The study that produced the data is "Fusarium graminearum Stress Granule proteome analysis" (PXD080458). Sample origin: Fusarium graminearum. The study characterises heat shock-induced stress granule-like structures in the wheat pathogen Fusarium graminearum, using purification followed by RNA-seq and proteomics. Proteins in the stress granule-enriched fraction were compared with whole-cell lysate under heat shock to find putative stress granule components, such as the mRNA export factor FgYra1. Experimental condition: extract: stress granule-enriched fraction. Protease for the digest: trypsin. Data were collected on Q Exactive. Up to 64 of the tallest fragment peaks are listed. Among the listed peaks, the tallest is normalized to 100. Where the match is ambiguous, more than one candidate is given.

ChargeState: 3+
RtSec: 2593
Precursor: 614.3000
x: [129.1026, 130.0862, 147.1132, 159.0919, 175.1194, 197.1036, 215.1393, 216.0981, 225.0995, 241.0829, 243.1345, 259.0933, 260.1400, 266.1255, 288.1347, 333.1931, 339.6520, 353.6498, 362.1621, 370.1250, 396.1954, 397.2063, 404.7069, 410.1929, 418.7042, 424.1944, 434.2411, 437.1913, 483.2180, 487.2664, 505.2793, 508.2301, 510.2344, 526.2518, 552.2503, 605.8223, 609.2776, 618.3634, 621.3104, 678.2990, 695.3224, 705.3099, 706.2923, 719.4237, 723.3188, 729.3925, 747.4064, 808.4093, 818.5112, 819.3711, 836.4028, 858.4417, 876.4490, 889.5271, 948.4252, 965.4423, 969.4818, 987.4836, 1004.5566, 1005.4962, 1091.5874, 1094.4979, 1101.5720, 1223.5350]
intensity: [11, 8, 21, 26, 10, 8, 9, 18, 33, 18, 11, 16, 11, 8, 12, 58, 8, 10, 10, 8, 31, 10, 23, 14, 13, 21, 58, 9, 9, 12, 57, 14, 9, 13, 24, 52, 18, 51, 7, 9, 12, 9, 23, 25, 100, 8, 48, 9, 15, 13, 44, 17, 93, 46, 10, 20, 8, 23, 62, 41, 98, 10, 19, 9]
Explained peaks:
129.1026,y1-H2O
130.0862,y1-NH3
147.1132,y1
159.0919,Imm-W
215.1393,LE-CO internal
216.0981,b2
241.0829,EE-H2O internal
243.1345,LE internal
259.0933,EE internal
260.1400,TW-CO internal
266.1255,HQ internal
288.1347,TW internal
333.1931,y2
353.6498,b7-NH3++
362.1621,b7++
410.1929,b8-NH3++
418.7042,b8++
424.1944,b4
434.2411,y3
437.1913,HQGN internal
487.2664,y4-H2O
505.2793,y4
552.2503,b5
609.2776,b6
618.3634,y5
695.3224,b13-H2O++
705.3099,b7-H2O
706.2923,b7-NH3
723.3188,b7
729.3925,y6-H2O
747.4064,y6
808.4093,a8
819.3711,b8-NH3
836.4028,b8
858.4417,y7-H2O
876.4490,y7
948.4252,b9-NH3
965.4423,b9
987.4836,y8-H2O
1005.4962,y8
1094.4979,b10
1223.5350,b11
Top hit: TNAHQGNLEEELATWK
Certainty: 0.99
Monoisotopic mass: 1839.8751 Da | Bond coverage: 13 of 15 | Protein: GCS light chain (FUG_LOCUS506485, A0A2H3H1I5) | Protein positions: 159-174 | Precursor neutral mass: 1839.878 Da | Residues whose order the peaks leave open: T1-N2, A3-H4
Likely interfering peptide: HSDAVFNLIGR (2+), giving y1 175.1194, b2 225.0995, b5 510.2344, y6 719.4237, y8 889.5271, y9 1004.5566, y10 1091.5874